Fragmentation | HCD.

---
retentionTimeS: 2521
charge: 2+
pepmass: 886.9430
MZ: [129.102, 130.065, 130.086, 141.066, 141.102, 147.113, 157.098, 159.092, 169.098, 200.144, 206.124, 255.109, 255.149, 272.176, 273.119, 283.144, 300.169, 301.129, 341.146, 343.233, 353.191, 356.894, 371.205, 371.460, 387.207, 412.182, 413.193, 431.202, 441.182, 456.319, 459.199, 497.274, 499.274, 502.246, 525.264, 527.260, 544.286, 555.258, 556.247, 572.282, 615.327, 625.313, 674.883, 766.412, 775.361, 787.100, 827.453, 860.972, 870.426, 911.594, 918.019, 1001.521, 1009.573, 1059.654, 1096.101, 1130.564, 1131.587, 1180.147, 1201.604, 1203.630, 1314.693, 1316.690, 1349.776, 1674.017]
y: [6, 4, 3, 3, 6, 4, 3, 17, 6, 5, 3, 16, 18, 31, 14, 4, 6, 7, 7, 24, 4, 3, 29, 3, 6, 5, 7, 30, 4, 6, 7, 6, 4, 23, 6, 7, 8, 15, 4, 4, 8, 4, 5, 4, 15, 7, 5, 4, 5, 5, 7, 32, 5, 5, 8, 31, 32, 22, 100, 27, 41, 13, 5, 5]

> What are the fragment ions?
147.113 y1 +K, 371.205 y3 +HS, 502.246 y4 +M, 615.327 y5 +L, 775.361 y6 +C(cam), 1001.521 y8 +IL, 1130.564 y9 +E, 1201.604 y10 +A, 1314.693 y11 +L, 273.119 b3 +GTN, 459.199 b4 +W, 572.282 b5 +L, 129.102 y1-H2O, 130.086 y1-NH3, 353.191 y3-H2O, 870.426 y7-H2O, 141.066 b2-H2O, 255.109 b3-H2O, 441.182 b4-H2O, 555.258 b5-NH3, 625.313 b6-H2O, 431.202 a4, 544.286 a5, 272.176 WL-CO internal, 300.169 WL internal, 301.129 NW internal, 387.207 ILC(cam) internal, 159.092 Imm-W

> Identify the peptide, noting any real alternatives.
GTNWLAEILC(cam)LMHSK
Confidence in the match: 0.99

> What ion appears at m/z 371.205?
That peak, m/z 371.205, is y3: the last 3 residues (HSK), charge 1+.

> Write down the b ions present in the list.
b3, b4 and b5.

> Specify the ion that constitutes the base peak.
The peak at m/z 1201.604 belongs to y10, i.e. the last 10 residues (AEILCLMHSK), charge 1+.